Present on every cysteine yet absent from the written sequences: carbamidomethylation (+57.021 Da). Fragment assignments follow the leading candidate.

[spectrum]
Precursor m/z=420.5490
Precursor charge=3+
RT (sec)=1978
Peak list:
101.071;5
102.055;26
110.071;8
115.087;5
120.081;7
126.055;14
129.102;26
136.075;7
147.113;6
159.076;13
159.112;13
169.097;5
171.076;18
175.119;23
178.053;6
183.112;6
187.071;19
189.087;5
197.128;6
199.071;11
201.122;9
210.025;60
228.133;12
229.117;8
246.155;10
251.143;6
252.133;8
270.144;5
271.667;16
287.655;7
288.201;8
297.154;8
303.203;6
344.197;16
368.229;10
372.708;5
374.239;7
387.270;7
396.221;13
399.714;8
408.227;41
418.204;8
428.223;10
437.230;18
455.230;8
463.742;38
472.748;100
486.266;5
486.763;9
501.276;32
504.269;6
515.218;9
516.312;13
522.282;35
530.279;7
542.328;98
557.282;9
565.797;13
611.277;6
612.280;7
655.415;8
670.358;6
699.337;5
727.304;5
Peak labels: {"101.071": "imm Q", "102.055": "a1", "189.087": "a2", "199.071": "b2-H2O", "246.155": "y2", "287.655": "y5²⁺", "344.197": "y6²⁺", "399.714": "y7-NH3²⁺", "408.227": "y7²⁺", "418.204": "y4", "463.742": "y8-H2O²⁺", "472.748": "y8²⁺", "522.282": "y9²⁺", "557.282": "y5-NH3", "565.797": "y10²⁺", "670.358": "y6-NH3"}
Shortlist:
* ESVEQLRGDRA (confidence 0.99)
Modifications: none
Formula: C50H86N18O20
Precursor error: -1.1 ppm
Explained intensity: 36%
Source protein: GntR family transcriptional regulator (RAM_31645, A0A9R0UBF1)
Species: Amycolatopsis mediterranei
Probably mixed in: DAIPAAGVK/2 at m/z 421.24, with y1 147.113, b2 187.071, y3 303.203, y4 374.239, y6 542.328, y7 655.415

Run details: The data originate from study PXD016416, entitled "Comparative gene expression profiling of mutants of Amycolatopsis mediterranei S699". The sample analysed here came from Amycolatopsis mediterranei S699. Sample details: material: cells. Proteolytic enzyme: trypsin. The data come from Q Exactive.